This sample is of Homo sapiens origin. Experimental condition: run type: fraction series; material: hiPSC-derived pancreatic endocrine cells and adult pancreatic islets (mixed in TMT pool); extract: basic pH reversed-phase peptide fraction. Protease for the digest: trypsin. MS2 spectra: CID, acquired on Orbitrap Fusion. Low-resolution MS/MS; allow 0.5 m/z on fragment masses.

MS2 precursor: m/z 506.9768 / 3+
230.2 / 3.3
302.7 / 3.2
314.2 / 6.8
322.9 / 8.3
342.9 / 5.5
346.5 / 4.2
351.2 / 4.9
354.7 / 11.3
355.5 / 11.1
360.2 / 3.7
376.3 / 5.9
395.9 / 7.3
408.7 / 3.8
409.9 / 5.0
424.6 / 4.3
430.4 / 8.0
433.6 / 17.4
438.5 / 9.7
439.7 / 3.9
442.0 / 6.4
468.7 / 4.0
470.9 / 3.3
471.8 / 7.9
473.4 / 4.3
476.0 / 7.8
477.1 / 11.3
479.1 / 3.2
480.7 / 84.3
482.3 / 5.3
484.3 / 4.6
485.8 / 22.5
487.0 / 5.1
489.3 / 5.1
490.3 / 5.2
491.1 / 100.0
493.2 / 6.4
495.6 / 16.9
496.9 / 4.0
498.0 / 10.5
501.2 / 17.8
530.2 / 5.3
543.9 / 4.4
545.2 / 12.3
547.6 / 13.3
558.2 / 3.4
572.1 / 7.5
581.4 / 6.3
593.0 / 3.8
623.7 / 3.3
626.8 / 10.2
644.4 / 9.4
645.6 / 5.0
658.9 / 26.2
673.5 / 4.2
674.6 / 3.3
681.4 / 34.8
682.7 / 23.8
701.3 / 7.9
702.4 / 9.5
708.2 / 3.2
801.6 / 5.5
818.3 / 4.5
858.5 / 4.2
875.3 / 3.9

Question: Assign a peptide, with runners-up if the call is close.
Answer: [+229.1629]-RYGLVGPNGK[+229.1629]
Est. probability: 99%

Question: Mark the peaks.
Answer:
* 485.8 = y8++
* 501.2 = precursor-H2O+++
* 433.6 = y2
* 547.6 = y3
* 438.5 = b6++
* 644.4 = y4
* 322.9 = y4++
* 376.3 = y1

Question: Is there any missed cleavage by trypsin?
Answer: It contains 1, located after R1.

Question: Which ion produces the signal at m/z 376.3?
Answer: That peak, m/z 376.3, is y1: the last residue (K), charge 1+.

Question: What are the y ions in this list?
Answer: y1, y2, y3, y4 and y8.